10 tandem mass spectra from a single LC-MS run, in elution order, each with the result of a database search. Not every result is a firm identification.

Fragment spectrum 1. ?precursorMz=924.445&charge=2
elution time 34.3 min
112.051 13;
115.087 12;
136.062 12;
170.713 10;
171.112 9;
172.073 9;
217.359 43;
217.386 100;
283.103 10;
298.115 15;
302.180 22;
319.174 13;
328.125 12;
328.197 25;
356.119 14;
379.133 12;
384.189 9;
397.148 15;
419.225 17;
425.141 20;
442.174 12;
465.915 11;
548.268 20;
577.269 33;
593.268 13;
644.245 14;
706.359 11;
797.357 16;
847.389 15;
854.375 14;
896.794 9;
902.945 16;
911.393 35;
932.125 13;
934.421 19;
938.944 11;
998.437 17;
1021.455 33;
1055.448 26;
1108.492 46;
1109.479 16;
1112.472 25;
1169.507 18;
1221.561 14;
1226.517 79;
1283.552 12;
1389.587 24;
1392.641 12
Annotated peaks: y4 (419.225); y5 (548.268); y8 (847.389); y9 (934.421); y10 (1021.455); y11 (1108.492); y12 (1221.561); b2 (171.112)
First choice: LGRQGN[Deamidated]LSSSGNQEGSQK 60%; LGRQ[Deamidated]GNLSSSGNQEGSQK 30%
Source protein: Filaggrin-2 (FLG2, Q5D862)

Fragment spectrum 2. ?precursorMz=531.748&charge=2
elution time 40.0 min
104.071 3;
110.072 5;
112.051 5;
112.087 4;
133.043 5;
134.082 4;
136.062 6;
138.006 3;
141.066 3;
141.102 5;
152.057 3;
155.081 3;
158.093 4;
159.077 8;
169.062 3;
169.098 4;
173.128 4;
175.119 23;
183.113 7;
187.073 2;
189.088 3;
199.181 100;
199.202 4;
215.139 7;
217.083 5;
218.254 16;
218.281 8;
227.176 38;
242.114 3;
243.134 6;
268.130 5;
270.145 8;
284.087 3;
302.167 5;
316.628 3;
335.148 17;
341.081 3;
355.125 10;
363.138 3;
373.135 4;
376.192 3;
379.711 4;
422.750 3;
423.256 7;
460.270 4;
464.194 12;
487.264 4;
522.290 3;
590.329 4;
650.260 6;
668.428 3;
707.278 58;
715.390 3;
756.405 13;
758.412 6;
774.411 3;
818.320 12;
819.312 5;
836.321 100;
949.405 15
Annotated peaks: y1 (175.119); y2 (335.148); y3 (464.194); y4 (650.260); y5 (707.278); y6 (836.321); y7 (949.405); b2 (227.176); y1-NH3 (158.093); y4-H2O(2+) (316.628); a2 (199.181); internal EG-CO (159.077); internal EG-H2O (169.062); internal EG (187.073); internal LE-CO (215.139); internal LE (243.134); internal EGE[Carbamidomethyl]-H2O (355.125); internal EGE[Carbamidomethyl] (373.135); imm R-NH3 (112.087); imm C(cam) (133.043)
First choice: LLEGE[Carbamidomethyl]EC[Carbamidomethyl]R 70%

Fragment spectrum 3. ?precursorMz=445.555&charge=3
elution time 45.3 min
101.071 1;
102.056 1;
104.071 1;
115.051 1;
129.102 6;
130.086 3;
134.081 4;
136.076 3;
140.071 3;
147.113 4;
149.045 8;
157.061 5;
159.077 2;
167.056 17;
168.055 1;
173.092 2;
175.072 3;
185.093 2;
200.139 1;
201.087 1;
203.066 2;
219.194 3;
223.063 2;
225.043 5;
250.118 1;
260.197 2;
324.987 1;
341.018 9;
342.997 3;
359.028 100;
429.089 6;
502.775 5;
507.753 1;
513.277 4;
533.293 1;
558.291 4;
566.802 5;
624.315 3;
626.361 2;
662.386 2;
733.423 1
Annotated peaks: y1 (147.113); y2 (260.197); y4 (533.293); y8(2+) (502.775); y9(2+) (566.802); y10(2+) (624.315); b2 (203.066); y1-H2O (129.102); y1-NH3 (130.086); y9-NH3(2+) (558.291); a2 (175.072); imm Q (101.071)
First choice: SDQSRLDSE[Carbamidomethyl]LK 35%

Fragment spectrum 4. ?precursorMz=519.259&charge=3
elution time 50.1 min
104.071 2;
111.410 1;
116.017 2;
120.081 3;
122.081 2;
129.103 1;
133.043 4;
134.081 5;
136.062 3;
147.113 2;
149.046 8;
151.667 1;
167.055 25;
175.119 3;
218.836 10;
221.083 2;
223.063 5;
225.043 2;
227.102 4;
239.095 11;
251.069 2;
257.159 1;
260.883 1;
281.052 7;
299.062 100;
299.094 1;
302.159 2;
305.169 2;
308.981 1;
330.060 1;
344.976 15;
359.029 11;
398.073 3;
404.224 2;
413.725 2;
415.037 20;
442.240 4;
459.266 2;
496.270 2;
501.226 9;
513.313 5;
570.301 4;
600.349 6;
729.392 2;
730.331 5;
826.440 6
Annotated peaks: y1 (175.119); y4 (513.313); y4(2+) (257.159); y5 (600.349); y6 (729.392); y7 (826.440); y7(2+) (413.725); b3 (442.240); b4 (570.301); b5 (730.331); imm C(cam) (133.043)
First choice: [Carbamidomethyl]-RLDQC[Carbamidomethyl]PESPLQR 25%; RLD[Carbamidomethyl]QC[Carbamidomethyl]PESPLQR 10%

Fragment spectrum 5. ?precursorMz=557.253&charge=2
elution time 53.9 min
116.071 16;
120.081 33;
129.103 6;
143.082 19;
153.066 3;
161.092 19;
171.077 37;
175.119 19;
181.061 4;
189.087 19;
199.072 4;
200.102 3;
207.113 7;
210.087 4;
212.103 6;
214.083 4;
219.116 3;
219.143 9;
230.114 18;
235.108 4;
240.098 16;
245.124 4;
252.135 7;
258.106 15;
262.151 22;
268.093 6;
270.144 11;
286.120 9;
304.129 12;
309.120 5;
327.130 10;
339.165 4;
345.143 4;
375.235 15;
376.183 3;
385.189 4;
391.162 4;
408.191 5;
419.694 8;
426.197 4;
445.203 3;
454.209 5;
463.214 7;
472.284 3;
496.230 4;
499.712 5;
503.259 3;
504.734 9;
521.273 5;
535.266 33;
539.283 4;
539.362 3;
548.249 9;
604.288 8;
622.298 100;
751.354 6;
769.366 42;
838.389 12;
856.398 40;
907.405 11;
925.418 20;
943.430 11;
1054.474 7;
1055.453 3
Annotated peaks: y1 (175.119); y2 (262.151); y3 (375.235); y4 (535.266); y5 (622.298); y6 (769.366); y6(2+) (385.189); y7 (856.398); y8 (925.418); y8(2+) (463.214); b2 (189.087); b3 (258.106); b4 (345.143); y2-NH3 (245.124); y5-H2O (604.288); y6-H2O (751.354); y6-H2O(2+) (376.183); y7-H2O (838.389); y7-H2O(2+) (419.694); y8-H2O (907.405); y8-H2O(2+) (454.209); y9-H2O(2+) (504.734); b2-H2O (171.077); b3-H2O (240.098); b4-H2O (327.130); a2 (161.092); a3 (230.114); parent-H2O(2+) (548.249); internal SF-CO (207.113); internal SF (235.108); internal S[Dehydrated]SF-H2O (286.120); internal S[Dehydrated]SF (304.129); internal S[Dehydrated]SFS (391.162); imm F (120.081)
First choice: STS[Dehydrated]SFSC[Carbamidomethyl]LSR 75%; STSS[Dehydrated]FSC[Carbamidomethyl]LSR 10%

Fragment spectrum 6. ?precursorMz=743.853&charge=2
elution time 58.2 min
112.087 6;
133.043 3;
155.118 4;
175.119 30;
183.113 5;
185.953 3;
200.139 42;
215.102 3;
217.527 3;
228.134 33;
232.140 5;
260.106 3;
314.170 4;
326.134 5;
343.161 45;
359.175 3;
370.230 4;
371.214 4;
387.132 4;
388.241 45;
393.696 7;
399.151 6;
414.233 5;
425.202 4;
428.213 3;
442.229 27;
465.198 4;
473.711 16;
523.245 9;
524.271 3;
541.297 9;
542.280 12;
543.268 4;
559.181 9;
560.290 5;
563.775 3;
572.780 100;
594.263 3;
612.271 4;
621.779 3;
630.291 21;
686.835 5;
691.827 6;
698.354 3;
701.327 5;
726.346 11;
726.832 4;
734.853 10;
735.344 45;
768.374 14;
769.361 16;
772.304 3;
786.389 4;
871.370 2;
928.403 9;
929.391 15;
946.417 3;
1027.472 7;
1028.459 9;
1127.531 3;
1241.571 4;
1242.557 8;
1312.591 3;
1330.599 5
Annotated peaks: y1 (175.119); y3 (388.241); y5 (560.290); y7 (786.389); y7(2+) (393.696); y8 (946.417); y8(2+) (473.711); y9(2+) (523.245); y10(2+) (572.780); y11(2+) (630.291); y12(2+) (686.835); b2 (228.134); b3 (343.161); b4 (442.229); b5 (541.297); b6 (701.327); b12 (1312.591); y3-H2O (370.230); y3-NH3 (371.214); y5-H2O (542.280); y5-NH3 (543.268); y7-H2O (768.374); y7-NH3 (769.361); y8-H2O (928.403); y8-NH3 (929.391); y8-NH3(2+) (465.198); y9-H2O (1027.472); y9-NH3 (1028.459); y10-NH3 (1127.531); y10-H2O(2+) (563.775); y11-H2O (1241.571); y11-NH3 (1242.557); y11-NH3(2+) (621.779); b3-NH3 (326.134); b4-NH3 (425.202); b5-NH3 (524.271); a2 (200.139); a4 (414.233); parent-H2O(2+) (734.853); parent-NH3(2+) (735.344); internal DV (215.102); internal VC[Carbamidomethyl] (260.106); internal DVV (314.170); internal VVC[Carbamidomethyl] (359.175); internal C[Carbamidomethyl]PE (387.132); internal PEGD (399.151); internal PEGDGR (612.271); imm R-NH3 (112.087); imm C(cam) (133.043)
First choice: NIDVVC[Carbamidomethyl]PEGDGRR 90%
PTMs: carbamidomethylation on C6
Explained intensity: 90%
Bonds covered: 9 of 12
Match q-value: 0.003
Source protein: Protease 1 (P15636)
Specificity: one end was not made by the enzyme
Residues whose order the peaks leave open: P7-E8, G9-D10, G11-R12

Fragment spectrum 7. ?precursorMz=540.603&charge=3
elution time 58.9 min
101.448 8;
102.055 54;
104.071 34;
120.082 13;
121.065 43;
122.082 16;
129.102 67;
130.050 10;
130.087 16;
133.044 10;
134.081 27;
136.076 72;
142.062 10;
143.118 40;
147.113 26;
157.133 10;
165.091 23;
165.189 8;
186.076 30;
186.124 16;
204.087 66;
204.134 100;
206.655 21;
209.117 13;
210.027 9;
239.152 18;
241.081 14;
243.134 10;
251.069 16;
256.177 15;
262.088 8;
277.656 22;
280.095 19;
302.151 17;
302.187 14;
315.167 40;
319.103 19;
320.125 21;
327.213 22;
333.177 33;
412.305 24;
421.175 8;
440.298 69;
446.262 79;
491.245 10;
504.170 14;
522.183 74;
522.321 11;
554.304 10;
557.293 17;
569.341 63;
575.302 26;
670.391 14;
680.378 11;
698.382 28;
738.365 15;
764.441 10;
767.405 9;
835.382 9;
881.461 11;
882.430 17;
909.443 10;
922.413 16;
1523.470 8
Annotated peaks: y1 (147.113); y2 (204.134); y3 (333.177); y4 (446.262); y5 (575.302); y6 (738.365); y7 (835.382); y8 (922.413); b2 (256.177); b3 (327.213); b4 (440.298); b5 (569.341); b6 (698.382); b8 (882.430); y1-H2O (129.102); y1-NH3 (130.087); y2-H2O (186.124); y3-H2O (315.167); y5-H2O (557.293); b2-NH3 (239.152); b6-H2O (680.378); b7-H2O (767.405); a4 (412.305); a6 (670.391); internal LE (243.134); imm E (102.055); imm Y (136.076)
First choice: VRALEESN[Ammonia-loss]YELEGK 75%

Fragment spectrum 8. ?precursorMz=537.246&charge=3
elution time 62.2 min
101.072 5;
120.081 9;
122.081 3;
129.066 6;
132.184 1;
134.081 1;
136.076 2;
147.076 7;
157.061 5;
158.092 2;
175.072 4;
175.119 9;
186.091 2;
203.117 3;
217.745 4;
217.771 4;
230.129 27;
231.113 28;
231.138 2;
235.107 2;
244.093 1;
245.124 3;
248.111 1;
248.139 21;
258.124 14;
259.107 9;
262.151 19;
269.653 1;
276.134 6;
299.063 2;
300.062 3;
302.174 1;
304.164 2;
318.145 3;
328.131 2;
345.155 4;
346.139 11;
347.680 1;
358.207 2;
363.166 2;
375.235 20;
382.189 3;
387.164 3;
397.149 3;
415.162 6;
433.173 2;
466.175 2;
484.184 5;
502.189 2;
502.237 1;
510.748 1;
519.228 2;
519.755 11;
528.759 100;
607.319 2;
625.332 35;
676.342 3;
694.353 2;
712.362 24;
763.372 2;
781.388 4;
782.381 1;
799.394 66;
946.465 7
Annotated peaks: y1 (175.119); y2 (262.151); y3 (375.235); y4(2+) (269.653); y5 (625.332); y6 (712.362); y7 (799.394); y8 (946.465); y1-NH3 (158.092); y2-NH3 (245.124); y3-NH3 (358.207); y5-H2O (607.319); y5-H2O(2+) (304.164); y6-H2O (694.353); y6-H2O(2+) (347.680); y7-H2O (781.388); y9-H2O(2+) (528.759); b4-H2O(2+) (259.107); internal SS-CO (147.076); internal SS-H2O (157.061); internal SS (175.072); internal FS (235.107); internal QF-CO (248.139); internal QF (276.134); internal QFS-H2O (345.155); internal QFS (363.166); imm Q (101.072); imm F (120.081); imm Y (136.076)
First choice: MSC[Carbamidomethyl]RQFSSSYLSR as its M+1 isotope 99%
PTMs: carbamidomethylation on C3
Explained intensity: 69%
Bonds covered: 8 of 12
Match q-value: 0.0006
Source protein: Keratin, type I cytoskeletal 9 (KRT9, P35527)
Residues whose order the peaks leave open: M1-Q5

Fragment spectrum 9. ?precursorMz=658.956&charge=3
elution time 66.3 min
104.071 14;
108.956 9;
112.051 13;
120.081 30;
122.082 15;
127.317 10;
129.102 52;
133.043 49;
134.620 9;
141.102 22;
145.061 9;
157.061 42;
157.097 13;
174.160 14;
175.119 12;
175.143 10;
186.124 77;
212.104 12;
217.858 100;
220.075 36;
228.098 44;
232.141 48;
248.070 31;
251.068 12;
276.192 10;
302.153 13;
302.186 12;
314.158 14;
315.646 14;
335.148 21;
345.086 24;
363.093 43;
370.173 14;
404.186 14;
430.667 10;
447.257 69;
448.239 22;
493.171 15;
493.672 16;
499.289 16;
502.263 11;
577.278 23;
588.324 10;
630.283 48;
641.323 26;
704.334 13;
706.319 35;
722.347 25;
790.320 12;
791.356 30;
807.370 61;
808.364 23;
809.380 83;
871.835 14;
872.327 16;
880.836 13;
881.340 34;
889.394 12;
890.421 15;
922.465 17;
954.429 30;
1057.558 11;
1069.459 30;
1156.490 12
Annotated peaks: y1 (175.119); y2 (335.148); y3 (448.239); y4 (577.278); y5 (706.319); y6 (807.370); y6(2+) (404.186); y7 (954.429); y8 (1069.459); y9 (1156.490); imm F (120.081); imm C(cam) (133.043)
First choice: DLGGNAKC[Carbamidomethyl]SDFTEEIC[Carbamidomethyl]R as its M+3 isotope 80%; DLGGN[Deamidated]AKC[Carbamidomethyl]SDFTEEIC[Carbamidomethyl]R as its M+2 isotope 15%
Source protein: Isocitrate dehydrogenase [NAD] subunit alpha, mitochondrial (IDH3A, P50213)

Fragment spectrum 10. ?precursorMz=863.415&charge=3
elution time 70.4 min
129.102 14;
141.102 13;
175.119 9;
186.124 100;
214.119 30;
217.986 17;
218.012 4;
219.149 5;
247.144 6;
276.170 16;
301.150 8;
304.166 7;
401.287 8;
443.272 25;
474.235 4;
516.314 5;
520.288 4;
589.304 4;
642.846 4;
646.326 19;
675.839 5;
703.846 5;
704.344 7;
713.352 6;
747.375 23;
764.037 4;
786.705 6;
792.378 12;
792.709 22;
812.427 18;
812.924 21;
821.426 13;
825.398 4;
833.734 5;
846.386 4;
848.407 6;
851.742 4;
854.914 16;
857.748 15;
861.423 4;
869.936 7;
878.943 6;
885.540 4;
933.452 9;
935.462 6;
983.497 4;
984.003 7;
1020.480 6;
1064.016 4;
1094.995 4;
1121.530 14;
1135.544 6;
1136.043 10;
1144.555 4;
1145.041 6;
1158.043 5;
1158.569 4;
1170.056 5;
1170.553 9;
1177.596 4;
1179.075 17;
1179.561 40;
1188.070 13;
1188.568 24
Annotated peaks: y1 (175.119); y3 (401.287); y4 (516.314); y7 (885.540); y7(2+) (443.272); y14(2+) (821.426); y15(2+) (878.943); y20(2+) (1144.555); y21(2+) (1188.070); y21(3+) (792.378); y22(3+) (825.398); b2 (214.119); b3 (301.150); y9-H2O(2+) (520.288); y12-H2O(2+) (713.352); y14-H2O(2+) (812.427); y14-NH3(2+) (812.924); y15-H2O(2+) (869.936); y17-H2O(2+) (983.497); y17-NH3(2+) (984.003); y18-NH3(2+) (1064.016); y20-H2O(2+) (1135.544); y20-NH3(2+) (1136.043); y21-NH3(2+) (1179.561); a2 (186.124); parent-NH3(3+) (857.748); y21(3+) isotope (792.709); y21(2+) isotope (1188.568)
First choice: [Carbamidomethyl]-GVSGSC[Carbamidomethyl]NIDVVC[Carbamidomethyl]PEGDGRRDIIR 40%

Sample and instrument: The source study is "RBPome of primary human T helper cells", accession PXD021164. Organism(s): Homo sapiens. Recorded for this sample: material: CD4+ T helper cells (TH0 culture); treatment: no UV crosslinking; extract: oligo-dT RNA interactome capture eluate, RNase treated. Enzyme used for proteolysis: trypsin. How were the spectra acquired? On Q Exactive HF, using HCD.